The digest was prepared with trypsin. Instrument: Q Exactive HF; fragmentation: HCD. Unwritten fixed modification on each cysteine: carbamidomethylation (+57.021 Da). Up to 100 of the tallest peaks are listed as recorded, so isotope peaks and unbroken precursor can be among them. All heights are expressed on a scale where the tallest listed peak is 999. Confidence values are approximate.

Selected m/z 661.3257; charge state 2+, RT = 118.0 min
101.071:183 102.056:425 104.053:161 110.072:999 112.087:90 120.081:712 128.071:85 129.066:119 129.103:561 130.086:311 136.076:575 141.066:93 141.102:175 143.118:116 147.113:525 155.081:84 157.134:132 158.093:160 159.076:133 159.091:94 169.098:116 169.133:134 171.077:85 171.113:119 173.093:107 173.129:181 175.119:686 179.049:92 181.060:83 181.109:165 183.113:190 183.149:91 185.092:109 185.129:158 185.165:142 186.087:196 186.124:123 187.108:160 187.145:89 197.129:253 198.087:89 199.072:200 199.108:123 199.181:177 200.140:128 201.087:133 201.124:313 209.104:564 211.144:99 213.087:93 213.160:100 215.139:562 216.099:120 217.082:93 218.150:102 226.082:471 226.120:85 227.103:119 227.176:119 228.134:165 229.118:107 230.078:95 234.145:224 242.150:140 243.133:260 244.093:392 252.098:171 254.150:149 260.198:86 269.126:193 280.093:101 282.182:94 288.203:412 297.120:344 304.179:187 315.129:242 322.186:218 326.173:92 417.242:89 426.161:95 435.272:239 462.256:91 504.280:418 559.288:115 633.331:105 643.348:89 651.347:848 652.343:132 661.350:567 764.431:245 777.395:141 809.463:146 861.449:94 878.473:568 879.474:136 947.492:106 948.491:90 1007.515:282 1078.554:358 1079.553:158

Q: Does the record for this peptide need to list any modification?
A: No.

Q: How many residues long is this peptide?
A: It contains 11 residues.

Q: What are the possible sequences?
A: ENAENIFSELR
Match confidence: very strong
Also possible: nothing close

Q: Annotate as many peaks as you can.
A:
651.35 y5
120.08 imm. F
175.12 y1
878.47 y7
226.08 b2-H2O
102.06 a1
504.28 y4
288.20 y2
244.09 b2
1078.55 y9
297.12 b3-H2O
1007.52 y8
764.43 y6
315.13 b3
158.09 y1-NH3
1079.55 y9 M+1
879.47 y7 M+1
216.10 a2
633.33 y5-H2O
426.16 b4-H2O
861.45 y7-NH3
112.09 imm. R-NH3
417.24 y3

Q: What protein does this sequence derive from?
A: Mannosyl-oligosaccharide glucosidase (mogs-1, Q19426, Caenorhabditis elegans), residues 735 to 745.